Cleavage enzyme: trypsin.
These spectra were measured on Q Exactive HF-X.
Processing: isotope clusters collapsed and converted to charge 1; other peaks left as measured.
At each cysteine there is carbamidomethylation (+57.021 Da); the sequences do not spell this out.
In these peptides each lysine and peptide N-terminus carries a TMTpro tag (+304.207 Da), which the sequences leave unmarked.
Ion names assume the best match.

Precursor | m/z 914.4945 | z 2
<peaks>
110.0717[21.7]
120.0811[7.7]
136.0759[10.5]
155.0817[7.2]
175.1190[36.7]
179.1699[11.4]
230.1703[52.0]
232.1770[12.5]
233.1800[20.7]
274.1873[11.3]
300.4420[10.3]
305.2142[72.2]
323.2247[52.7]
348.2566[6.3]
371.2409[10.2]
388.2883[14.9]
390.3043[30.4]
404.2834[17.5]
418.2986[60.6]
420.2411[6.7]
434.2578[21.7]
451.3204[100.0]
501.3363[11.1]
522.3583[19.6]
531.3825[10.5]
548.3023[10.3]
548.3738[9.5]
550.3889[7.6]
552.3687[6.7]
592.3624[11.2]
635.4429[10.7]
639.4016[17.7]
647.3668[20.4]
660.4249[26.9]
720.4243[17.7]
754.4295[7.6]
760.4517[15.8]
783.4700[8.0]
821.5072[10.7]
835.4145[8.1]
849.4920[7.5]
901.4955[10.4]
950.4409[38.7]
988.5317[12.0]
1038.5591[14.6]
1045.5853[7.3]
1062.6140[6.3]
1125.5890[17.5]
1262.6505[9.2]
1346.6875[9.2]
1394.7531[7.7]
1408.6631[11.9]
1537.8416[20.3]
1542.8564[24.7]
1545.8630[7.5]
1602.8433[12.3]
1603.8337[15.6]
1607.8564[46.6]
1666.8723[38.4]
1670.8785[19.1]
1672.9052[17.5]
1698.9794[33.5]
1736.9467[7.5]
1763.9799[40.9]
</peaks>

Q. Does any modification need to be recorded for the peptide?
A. Yes, the peptide has oxidation on M2.

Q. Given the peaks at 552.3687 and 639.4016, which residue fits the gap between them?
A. The match is serine (S): gap 87.0329, residue mass 87.0320.

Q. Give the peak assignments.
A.
* 120.0811 = imm F
* 305.2142 = intact tag
* 390.3043 = a1
* 418.2986 = b1
* 451.3204 = y1
* 501.3363 = b2-CH4SO
* 552.3687 = y2
* 639.4016 = y3
* 754.4295 = y4
* 901.4955 = y5
* 988.5317 = y6
* 1125.5890 = b8-CH4SO
* 1346.6875 = y10-CH4SO

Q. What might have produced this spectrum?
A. LM[Oxidation]GFASFDSTK (99%)